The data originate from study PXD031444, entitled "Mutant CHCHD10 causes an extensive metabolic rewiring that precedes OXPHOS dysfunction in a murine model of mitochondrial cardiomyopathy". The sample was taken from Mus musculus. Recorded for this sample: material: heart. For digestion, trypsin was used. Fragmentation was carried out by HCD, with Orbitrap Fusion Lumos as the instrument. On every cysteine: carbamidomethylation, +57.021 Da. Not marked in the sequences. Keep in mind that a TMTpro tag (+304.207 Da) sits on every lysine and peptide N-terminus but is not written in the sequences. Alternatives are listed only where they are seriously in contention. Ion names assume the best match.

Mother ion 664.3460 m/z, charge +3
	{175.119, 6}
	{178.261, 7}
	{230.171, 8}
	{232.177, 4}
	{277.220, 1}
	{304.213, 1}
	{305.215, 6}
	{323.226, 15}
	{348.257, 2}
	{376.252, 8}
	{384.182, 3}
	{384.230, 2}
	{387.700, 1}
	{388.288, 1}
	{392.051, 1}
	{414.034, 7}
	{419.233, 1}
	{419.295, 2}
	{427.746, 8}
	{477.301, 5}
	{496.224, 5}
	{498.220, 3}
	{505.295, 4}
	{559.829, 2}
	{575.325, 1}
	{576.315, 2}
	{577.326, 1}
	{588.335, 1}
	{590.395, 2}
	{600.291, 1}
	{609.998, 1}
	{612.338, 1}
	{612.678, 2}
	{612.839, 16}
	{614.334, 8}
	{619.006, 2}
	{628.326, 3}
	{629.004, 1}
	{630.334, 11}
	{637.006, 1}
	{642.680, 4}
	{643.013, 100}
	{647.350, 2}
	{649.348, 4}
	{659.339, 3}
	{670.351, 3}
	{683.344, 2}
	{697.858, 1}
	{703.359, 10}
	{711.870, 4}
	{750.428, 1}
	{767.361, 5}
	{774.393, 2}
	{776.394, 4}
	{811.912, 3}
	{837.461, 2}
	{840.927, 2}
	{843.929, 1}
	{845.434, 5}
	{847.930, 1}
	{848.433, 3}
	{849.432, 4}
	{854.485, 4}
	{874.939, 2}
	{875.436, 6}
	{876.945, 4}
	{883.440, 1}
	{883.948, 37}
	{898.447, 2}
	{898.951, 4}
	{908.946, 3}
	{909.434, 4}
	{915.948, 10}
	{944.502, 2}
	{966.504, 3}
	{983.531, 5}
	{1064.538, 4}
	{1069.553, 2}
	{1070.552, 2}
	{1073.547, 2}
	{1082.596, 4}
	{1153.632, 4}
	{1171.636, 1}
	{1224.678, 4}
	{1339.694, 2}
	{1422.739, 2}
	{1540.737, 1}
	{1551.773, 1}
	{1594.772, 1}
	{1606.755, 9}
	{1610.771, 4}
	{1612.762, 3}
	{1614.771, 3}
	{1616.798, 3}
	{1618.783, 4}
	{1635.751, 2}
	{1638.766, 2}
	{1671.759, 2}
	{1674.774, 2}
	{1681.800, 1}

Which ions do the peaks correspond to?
{"parent-CH4SO^3": 643.01, "y8^2": 612.84, "b4-CH4SO": 703.36, "b1": 376.25, "y4^2": 427.75, "whole tag": 305.22, "y1": 175.12, "y5": 983.53, "a2": 477.30, "b4": 767.36, "b6-CH4SO": 845.43, "b2": 505.30, "y6": 1082.60, "b6": 909.43, "y4": 854.49, "y8": 1224.68, "y7": 1153.63, "y5-NH3": 966.50, "b11^2": 908.95, "y9^2": 670.35, "a1": 348.26, "y10-CH4SO": 1422.74, "y4-NH3": 837.46, "b5-CH4SO": 774.39, "b7-CH4SO": 944.50, "b8-CH4SO": 1073.55, "y3^2": 384.23, "y9": 1339.69, "y2-NH3": 590.40, "y4-NH3^2": 419.23, "y7^2": 577.33, "y11-CH4SO": 1551.77, "y2^2": 304.21, "y3-NH3": 750.43, "b3-CH4SO": 588.34}

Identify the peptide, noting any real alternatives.
#1 AEM[Oxidation]DAAVESCKR (confidence 0.99)

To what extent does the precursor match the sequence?
Expected m/z 664.3442; deviation +2.6 ppm.

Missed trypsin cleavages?
1 missed: after K11.

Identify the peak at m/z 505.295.
The ion b2 accounts for m/z 505.295: the first 2 residues (AE), charge 1+.

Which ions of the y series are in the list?
y1, y2, y3, y4, y5, y6, y7, y8 and y9.